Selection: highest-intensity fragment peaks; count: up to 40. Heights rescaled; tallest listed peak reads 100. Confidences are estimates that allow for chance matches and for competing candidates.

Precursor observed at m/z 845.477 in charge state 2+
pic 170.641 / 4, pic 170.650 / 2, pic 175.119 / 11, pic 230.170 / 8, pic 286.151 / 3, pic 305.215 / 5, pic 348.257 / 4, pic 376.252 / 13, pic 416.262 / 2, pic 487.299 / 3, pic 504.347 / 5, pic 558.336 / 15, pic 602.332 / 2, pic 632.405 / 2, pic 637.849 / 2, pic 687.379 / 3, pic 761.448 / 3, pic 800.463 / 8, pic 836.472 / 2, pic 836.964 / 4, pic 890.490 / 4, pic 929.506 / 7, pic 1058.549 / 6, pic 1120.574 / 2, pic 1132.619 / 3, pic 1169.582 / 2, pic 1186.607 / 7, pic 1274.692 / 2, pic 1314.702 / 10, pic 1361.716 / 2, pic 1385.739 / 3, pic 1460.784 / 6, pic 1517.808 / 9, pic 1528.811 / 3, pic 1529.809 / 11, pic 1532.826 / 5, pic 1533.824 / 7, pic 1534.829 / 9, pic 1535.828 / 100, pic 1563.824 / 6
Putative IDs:
1. AK(tmtpro)QEELEAALQR	99%
PTMs: a TMTpro tag on K2
Formula: C66[13C]7H125N19[15N]2O24
Monoisotopic mass: 1688.9382 Da
Matched intensity: 33%
Bonds covered: 9 of 11
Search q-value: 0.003
Protein: Keratin, type II cytoskeletal 7 (KRT7, P08729)
Protein positions: 352-363
Neutral mass: 1688.939 Da
What each peak is: 175.119 [y1], 286.151 [y2-NH3], 305.215 [intact tag], 416.262 [y3], 487.299 [y4], 504.347 [b2], 558.336 [y5], 602.332 [b8²⁺], 632.405 [b3], 637.849 [b9²⁺], 687.379 [y6], 761.448 [b4], 800.463 [y7], 836.472 [p-H2O²⁺], 836.964 [p-NH3²⁺], 890.490 [b5], 929.506 [y8], 1058.549 [y9], 1132.619 [b7], 1169.582 [y10-NH3], 1186.607 [y10], 1274.692 [b9]

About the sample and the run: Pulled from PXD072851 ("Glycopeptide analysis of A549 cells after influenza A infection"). Cells lysed in strong lysis buffer, trypsin digestion, TMT labelling, glycopeptide enrichment with phenylboronic acid beads (glyco proteome), off-line pre-fractionation, nano-LC-MS/MS on Orbitrap (Q Exactive Plus / Exploris 480). Sample details: organism: Homo sapiens; influenza A virus; strain: A549; material: cells; fraction: F13. Protease for the digest: trypsin. Fragmentation by HCD.